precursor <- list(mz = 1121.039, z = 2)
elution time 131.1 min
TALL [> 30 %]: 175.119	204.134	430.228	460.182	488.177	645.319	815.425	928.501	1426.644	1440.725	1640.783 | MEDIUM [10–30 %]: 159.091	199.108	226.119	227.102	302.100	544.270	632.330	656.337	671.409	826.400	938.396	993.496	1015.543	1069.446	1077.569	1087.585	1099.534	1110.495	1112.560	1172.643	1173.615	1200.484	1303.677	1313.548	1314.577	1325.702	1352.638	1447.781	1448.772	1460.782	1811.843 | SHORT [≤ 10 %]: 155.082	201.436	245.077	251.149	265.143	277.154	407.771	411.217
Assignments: y2 204.134, y4 430.228, y5 544.270, y6 645.319, y8 815.425, y9 928.501, y11 1172.643, y12 1303.677, y13 1440.725, y15 1640.783, b2 245.077, b3 302.100, b4 488.177, b8 938.396, b9 1069.446, b10 1200.484, b11 1313.548, b12 1426.644, b16 1811.843, a4 460.182, int. PE-CO 199.108, int. PE 227.102, imm W 159.091
Potential peptides: {"DEGWLAEHMMILGLTNPEGK": "99%"}
Modified residues: none
Elemental formula: C98H153N25O31S2
Intensity explained: 64%
Bonds covered: 14 of 19
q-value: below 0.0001
Taxon: Nematostella vectensis

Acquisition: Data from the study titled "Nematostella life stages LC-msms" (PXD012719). The sample is from Nematostella vectensis. Protease used: trypsin. Spectra were acquired by HCD fragmentation; the instrument was Q Exactive.